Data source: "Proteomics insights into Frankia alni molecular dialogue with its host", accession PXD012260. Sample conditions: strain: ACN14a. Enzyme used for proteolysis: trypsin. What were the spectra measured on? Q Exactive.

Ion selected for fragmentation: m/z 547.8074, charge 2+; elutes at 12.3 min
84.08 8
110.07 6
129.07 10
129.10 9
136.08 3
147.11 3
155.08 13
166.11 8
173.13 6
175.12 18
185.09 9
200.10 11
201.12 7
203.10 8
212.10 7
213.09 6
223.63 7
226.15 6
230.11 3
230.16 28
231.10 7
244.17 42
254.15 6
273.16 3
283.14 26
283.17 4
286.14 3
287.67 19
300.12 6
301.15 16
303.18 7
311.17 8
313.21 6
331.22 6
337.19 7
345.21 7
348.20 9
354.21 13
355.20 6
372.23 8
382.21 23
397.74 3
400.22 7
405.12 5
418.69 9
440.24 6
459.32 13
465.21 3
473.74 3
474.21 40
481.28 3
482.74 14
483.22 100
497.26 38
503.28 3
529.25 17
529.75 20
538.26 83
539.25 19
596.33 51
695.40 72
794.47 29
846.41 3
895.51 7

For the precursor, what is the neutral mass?
That works out to 1093.600 Da: (m/z − 1.00728) × 2.

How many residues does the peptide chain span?
11 residues long.

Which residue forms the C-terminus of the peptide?
Arginine, written R.

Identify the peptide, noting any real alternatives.
AGATVVVGHQR - 0.99

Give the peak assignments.
175.12 -> y1 | 303.18 -> y2 | 440.24 -> y3 | 497.26 -> y4 | 596.33 -> y5 | 695.40 -> y6 | 348.20 -> y6++ | 794.47 -> y7 | 397.74 -> y7++ | 895.51 -> y8 | 129.07 -> b2 | 200.10 -> b3 | 301.15 -> b4 | 400.22 -> b5 | 503.28 -> y10-H2O++ | 283.14 -> b4-H2O | 382.21 -> b5-H2O | 481.28 -> b6-H2O | 273.16 -> a4 | 372.23 -> a5 | 212.10 -> GAT-H2O internal | 230.11 -> GAT internal | 110.07 -> H immonium